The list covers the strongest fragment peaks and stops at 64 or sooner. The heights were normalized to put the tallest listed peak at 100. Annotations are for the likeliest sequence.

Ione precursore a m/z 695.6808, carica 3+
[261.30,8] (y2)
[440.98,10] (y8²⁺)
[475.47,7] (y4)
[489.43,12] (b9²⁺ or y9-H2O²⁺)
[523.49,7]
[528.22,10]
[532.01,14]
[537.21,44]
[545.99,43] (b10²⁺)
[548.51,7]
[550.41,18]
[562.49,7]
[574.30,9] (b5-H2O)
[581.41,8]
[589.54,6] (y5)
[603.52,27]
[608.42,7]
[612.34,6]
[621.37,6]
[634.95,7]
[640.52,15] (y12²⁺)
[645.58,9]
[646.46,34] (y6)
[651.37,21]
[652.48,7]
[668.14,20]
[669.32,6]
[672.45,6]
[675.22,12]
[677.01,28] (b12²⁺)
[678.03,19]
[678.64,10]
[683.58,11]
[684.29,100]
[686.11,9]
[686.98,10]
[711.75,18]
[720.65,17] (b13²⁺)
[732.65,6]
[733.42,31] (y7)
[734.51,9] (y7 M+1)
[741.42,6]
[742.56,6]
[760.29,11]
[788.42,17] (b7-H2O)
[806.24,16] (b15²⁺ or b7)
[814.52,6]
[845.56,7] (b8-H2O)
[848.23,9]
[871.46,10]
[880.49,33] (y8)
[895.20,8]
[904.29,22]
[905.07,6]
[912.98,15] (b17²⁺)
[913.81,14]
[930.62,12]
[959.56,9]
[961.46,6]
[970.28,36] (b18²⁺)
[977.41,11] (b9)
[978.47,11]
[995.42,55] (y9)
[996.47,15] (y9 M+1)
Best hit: EGNKYTIGNIDFSGNTLNK, probability 99%
Molecular formula: C90H141N25O32
Calculated monoisotopic mass: 2084.0174 Da
Explained intensity: 43%
Bond coverage: 10 of 18
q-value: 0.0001
Order not shown by the fragments: E1-I7, G8-N9, T16-L17

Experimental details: The study covers Bathymodiolus thermophilus and Bathymodiolus azoricus. Sample details: material: gill tissue. Digestion enzyme: trypsin. Fragment tolerance: 0.5 m/z.